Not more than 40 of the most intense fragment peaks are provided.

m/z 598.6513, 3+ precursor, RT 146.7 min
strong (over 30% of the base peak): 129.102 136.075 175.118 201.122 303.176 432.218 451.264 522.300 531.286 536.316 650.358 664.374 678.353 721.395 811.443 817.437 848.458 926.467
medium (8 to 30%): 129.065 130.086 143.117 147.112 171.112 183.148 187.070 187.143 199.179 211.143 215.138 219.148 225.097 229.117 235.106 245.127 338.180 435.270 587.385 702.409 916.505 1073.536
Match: HSLLAQAFDFQTFLR
Match confidence: 0.99
Other possibilities: none found
Mods: none | Formula: C84H124N22O22 | Mass error: +3.4 ppm | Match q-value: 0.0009 | Species: Sparus aurata | Neutral mass: 1792.932 Da
Marked peaks: 926.47 (y7) | 175.12 (y1) | 811.44 (y6) | 522.30 (b5) | 451.26 (b4) | 536.32 (y4) | 650.36 (b6) | 721.40 (b7) | 664.37 (y5) | 1073.54 (y8) | 225.10 (b2) | 338.18 (b3) | 435.27 (y3)

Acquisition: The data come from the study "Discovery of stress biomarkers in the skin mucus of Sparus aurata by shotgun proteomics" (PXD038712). The analysed material came from Sparus aurata. Recorded for this sample: material: skin mucus; treatment: hypoxia. Digest: trypsin. The data come from Q Exactive.